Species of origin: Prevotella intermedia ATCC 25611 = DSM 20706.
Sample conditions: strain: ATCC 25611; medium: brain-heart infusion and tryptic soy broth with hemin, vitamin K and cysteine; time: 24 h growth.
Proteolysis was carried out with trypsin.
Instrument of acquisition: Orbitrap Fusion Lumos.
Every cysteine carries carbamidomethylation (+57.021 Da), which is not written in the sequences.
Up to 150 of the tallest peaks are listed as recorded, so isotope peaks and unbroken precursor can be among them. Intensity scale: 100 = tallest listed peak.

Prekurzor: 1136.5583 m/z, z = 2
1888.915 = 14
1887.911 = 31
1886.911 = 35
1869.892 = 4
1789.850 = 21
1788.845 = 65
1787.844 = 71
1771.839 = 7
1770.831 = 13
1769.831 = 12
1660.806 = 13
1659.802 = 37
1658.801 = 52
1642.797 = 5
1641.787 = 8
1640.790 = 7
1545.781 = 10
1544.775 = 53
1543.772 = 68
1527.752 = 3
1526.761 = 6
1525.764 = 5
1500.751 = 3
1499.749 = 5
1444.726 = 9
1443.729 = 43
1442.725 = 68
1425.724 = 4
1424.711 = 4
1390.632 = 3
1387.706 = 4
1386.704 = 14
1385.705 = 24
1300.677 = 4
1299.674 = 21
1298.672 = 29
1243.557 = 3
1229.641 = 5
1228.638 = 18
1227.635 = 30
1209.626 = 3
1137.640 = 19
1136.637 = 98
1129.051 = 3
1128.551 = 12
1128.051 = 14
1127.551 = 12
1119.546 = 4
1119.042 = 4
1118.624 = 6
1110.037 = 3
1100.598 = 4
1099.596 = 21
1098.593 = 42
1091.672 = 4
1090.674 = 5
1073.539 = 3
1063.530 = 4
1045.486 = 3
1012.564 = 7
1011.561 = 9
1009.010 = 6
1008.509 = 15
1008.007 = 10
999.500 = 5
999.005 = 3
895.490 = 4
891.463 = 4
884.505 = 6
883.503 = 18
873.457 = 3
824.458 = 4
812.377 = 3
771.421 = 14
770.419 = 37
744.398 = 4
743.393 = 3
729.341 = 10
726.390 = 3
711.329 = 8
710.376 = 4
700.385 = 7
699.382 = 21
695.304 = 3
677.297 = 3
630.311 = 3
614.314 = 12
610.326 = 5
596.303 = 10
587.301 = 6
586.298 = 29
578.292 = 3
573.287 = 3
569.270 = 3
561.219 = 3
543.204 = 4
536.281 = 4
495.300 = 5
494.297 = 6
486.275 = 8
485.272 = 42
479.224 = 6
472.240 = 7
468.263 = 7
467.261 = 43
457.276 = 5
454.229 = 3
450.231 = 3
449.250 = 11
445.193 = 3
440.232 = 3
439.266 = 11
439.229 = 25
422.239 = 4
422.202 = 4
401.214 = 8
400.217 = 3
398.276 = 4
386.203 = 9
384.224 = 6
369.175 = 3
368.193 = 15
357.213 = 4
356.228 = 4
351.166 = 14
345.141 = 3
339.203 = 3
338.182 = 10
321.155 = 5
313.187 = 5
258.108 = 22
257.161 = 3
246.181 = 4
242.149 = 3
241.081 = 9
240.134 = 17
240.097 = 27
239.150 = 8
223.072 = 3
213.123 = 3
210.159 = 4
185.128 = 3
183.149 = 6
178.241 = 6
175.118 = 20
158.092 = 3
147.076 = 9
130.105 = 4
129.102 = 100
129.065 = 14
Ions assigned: 1787.844 y16+ | 1543.772 y14+ | 1442.725 y13+ | 1788.845 y16+ isotope | 1544.775 y14+ isotope | 1658.801 y15+ | 1443.729 y13+ isotope | 467.261 b4-H2O+ | 485.272 b4+ | 1098.593 y9+ | 1659.802 y15+ isotope | 770.419 y6+ | 1886.911 y17+ | 1887.911 y17+ isotope | 1227.635 y10+ | 1298.672 y11+ | 586.298 y4+ | 240.097 b2-H2O+ | 439.229 y3+ | 1385.705 y12+ | 258.108 b2+ | 1099.596 y9+ isotope | 1789.850 y16+ 2nd isotope | 699.382 y5+ | 1299.674 y11+ isotope | 175.118 y1+ | 1228.638 y10+ isotope | 883.503 y7+ | 1008.509 y18++ isotope | 368.193 b3-H2O+ | 771.421 y6+ isotope | 1888.915 y17+ 2nd isotope | 1386.704 y12+ isotope | 1128.051 precursor-H2O++ isotope | 1770.831 y16-H2O+ isotope | 1660.806 y15+ 2nd isotope | 614.314 b5+ | 1127.551 precursor-H2O++ | 1769.831 y16-H2O+ | 1128.551 precursor-H2O++ 2nd isotope | 338.182 y2+ | 1545.781 y14+ 2nd isotope | 1008.007 y18++ | 596.303 b5-H2O+ | 729.341 b6+ | 1011.561 y8+ | 386.203 b3+ | 1444.726 y13+ 2nd isotope | 241.081 b2-NH3+ | 486.275 b4+ isotope | 711.329 b6-H2O+ | 1641.787 y15-H2O+ isotope | 472.240 internal-KVED | 700.385 y5+ isotope | 1012.564 y8+ isotope | 1640.790 y15-H2O+ | 1771.839 y16-H2O+ 2nd isotope | 468.263 b4-H2O+ isotope | 884.505 y7+ isotope | 1526.761 y14-NH3+ | 587.301 y4+ isotope | 1009.010 y18++ 2nd isotope | 321.155 y2-NH3+ | 1525.764 y14-H2O+ | 999.500 y18-NH3++ | 1642.797 y15-H2O+ 2nd isotope | 457.276 a4+ | 313.187 internal-QIA | 1229.641 y10+ 2nd isotope | 1300.677 y11+ 2nd isotope | 422.202 y3-NH3+ | 357.213 internal-KVE | 1424.711 y13-H2O+ | 1387.706 y12+ 2nd isotope | 1869.892 y17-NH3+ | 1425.724 y13-H2O+ isotope | 1063.530 y19-NH3++ | 1100.598 y9+ 2nd isotope | 356.228 internal-QKV | 1527.752 y14-NH3+ isotope | 1209.626 y10-H2O+ | 242.149 internal-QI | 440.232 y3+ isotope | 999.005 y18-H2O++ | 158.092 y1-NH3+ | 257.161 internal-QK | 569.270 y4-NH3+ | 695.304 b13++ | 339.203 internal-KVE-H2O | 812.377 b7-H2O+ | 1045.486 b10+ | 1129.051 precursor-H2O++ 3rd isotope | 400.217 internal-SQIA | 445.193 internal-VEDT | 345.141 internal-ESQ | 185.128 internal-IA | 369.175 b3-NH3+
Suggested sequence: EQKVEDTGSAESQIALFTYR (99%)
Mods: none
Calculated mass: 2271.1019 Da
Matched intensity: 76%
Backbone bonds with an ion: 18 of 19
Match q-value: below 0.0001
Protein match: Small ribosomal subunit protein uS15 (rpsO, A0A0T7ANA3)
Position in protein: 18-37
Precursor neutral mass: 2271.102 Da
Order taken from the database: E1-Q2